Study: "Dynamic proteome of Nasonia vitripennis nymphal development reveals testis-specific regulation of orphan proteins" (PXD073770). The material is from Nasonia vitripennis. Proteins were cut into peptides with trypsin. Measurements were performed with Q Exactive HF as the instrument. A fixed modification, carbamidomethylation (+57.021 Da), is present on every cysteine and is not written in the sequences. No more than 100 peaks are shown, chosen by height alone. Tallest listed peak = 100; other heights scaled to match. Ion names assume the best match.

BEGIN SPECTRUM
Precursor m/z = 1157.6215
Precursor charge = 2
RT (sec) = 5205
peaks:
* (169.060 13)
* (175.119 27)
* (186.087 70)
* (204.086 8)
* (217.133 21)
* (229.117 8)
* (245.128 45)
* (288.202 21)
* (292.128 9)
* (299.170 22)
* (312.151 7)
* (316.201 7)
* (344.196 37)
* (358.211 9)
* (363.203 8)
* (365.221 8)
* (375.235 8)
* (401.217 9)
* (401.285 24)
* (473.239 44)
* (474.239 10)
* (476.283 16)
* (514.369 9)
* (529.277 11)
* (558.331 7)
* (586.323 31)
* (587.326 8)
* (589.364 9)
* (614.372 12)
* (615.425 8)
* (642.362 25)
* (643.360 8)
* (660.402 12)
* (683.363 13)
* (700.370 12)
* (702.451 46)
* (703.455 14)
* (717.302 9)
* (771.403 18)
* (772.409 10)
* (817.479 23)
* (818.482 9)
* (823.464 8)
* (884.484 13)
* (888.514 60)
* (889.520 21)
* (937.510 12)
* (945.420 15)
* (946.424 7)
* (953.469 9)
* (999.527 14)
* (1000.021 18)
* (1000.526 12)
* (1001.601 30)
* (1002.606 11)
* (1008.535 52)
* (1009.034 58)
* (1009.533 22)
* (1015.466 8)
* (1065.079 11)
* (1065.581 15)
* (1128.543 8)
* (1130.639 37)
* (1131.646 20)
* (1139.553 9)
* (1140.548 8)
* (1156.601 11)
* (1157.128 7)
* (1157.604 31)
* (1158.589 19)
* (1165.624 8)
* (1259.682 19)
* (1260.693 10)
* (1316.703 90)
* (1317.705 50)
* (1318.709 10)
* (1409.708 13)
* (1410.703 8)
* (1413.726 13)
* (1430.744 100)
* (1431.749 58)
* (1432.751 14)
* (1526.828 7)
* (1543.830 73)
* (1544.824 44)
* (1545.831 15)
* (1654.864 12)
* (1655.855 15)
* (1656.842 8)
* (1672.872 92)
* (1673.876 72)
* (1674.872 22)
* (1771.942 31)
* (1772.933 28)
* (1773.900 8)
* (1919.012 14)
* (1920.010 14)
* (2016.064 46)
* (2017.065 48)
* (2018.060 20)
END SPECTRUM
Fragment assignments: 175.119 y1 | 288.202 y2 | 401.285 y3 | 514.369 y4 | 702.451 y6 | 817.479 y7 | 888.514 y8 | 1001.601 y9 | 1130.639 y10 | 1259.682 y11 | 1316.703 y12 | 1430.744 y13 | 1543.830 y14 | 1672.872 y15 | 1771.942 y16 | 1919.012 y17 | 2016.064 y18 | 1008.535 y18 2+ | 1065.079 y19 2+ | 186.087 b2 | 299.170 b3 | 642.362 b6 | 771.403 b7 | 884.484 b8 | 1413.726 y13-NH3 | 1654.864 y15-H2O | 1655.855 y15-NH3 | 999.527 y18-H2O 2+ | 169.060 b2-NH3 | 217.133 int(PF-CO) | 229.117 int(VE) | 245.128 int(PF) | 344.196 int(PFV) | 358.211 int(LPF) | 473.239 int(PFVE) | 586.323 int(PFVEL) | 700.370 int(PFVELN) | 474.239 int(PFVE) isotope | 587.326 int(PFVEL) isotope | 643.360 b6 isotope | 703.455 y6 isotope | 772.409 b7 isotope | 818.482 y7 isotope | 889.520 y8 isotope | 1000.021 y18-H2O 2+ isotope | 1000.526 y18-H2O 2+ 2nd isotope | 1002.606 y9 isotope | 1009.034 y18 2+ isotope | 1009.533 y18 2+ 2nd isotope | 1065.581 y19 2+ isotope | 1131.646 y10 isotope | 1260.693 y11 isotope | 1317.705 y12 isotope | 1318.709 y12 2nd isotope | 1431.749 y13 isotope | 1432.751 y13 2nd isotope | 1544.824 y14 isotope | 1545.831 y14 2nd isotope | 1673.876 y15 isotope | 1674.872 y15 2nd isotope | 1772.933 y16 isotope | 1920.010 y17 isotope | 2017.065 y18 isotope | 2018.060 y18 2nd isotope
Top hit: GQLPFVELNGEEIADSTIILR (confidence 0.99)
Modified residues: none | Molecular formula: C103H168N26O34 | Calculated monoisotopic mass: 2313.2216 Da | Matched intensity: 84% | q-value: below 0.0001 | Order not fixed by the main ion series: G1-Q2, S16-T17
Probably mixed in: YAGVPVDFEEIDIDPNADNNDDLNYAITSIR/3 at m/z 1156.88, with 292.128 b3 | 375.235 y3 | 476.283 y4 | 589.364 y5 | 660.402 y6 | 823.464 y7 | 937.510 y8 | 1165.624 y10